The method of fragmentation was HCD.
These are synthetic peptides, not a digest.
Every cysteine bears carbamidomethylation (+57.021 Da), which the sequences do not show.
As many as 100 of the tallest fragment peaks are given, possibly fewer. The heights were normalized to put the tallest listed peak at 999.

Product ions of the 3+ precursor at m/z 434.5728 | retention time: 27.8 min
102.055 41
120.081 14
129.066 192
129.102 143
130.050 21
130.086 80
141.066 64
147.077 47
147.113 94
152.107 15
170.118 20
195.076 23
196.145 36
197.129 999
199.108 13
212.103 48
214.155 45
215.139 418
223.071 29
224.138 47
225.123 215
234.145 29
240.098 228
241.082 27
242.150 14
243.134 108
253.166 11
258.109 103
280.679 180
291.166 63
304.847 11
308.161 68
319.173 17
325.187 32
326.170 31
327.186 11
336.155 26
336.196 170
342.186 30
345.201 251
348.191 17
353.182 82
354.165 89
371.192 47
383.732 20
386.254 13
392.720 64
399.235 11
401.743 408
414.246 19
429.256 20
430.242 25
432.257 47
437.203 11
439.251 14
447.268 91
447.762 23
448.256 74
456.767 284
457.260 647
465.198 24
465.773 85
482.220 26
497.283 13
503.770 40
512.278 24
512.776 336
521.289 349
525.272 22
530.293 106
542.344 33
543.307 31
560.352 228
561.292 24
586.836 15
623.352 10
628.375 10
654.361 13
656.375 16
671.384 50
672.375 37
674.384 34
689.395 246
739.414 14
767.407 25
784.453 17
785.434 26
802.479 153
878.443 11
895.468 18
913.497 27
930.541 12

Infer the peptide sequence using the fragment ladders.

At charge 3+, a precursor m/z of 434.5728 gives a neutral mass of 1300.697 Da.

Reading from the C-terminal end, the y series starts at water plus a proton (19.018):
y1 147.113: +128.095 = K
y2 234.145: +87.032 = S
y3 291.166: +57.021 = G
y4 447.268: +156.102 = R
y5 560.352: +113.084 = L/I
y6 689.395: +129.043 = E
y7 802.479: +113.084 = L/I
y8 930.541: +128.062 = Q
Spacing between the final y ion and MH+: 371.16 = an unread stretch

Together the steps give (371.16 Da)QLELRGSK, with each open stretch written as its mass. I and L are not distinguished.

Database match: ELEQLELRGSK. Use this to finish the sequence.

- ELE: calculated 371.169, observed 371.16
Its calculated mass is 1300.699 Da, and the precursor gives 1300.697.

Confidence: 99%
Annotation:
a1: 102.055
y1-H2O: 129.102
y1-NH3: 130.086
y1: 147.113
int QL-CO: 214.155
a2: 215.139
y4++: 224.138
b2-H2O: 225.123
y2: 234.145
int EQ-H2O: 240.098
int QL: 242.150
b2: 243.134
int EQ: 258.109
y5++: 280.679
y3: 291.166
y6-H2O++: 336.196
y6++: 345.201
int LEQ-H2O: 353.182
b3-H2O: 354.165
int LEQ: 371.192
int ELR: 399.235
y7++: 401.743
int LRGS: 414.246
y4-H2O: 429.256
y4-NH3: 430.242
y4: 447.268
y8-H2O++: 456.767
y8-NH3++: 457.260
y8++: 465.773
b4-H2O: 482.220
y9-H2O++: 521.289
y9++: 530.293
y5-H2O: 542.344
y5: 560.352
y10++: 586.836
y6-H2O: 671.384
y6: 689.395
y7: 802.479
y8: 930.541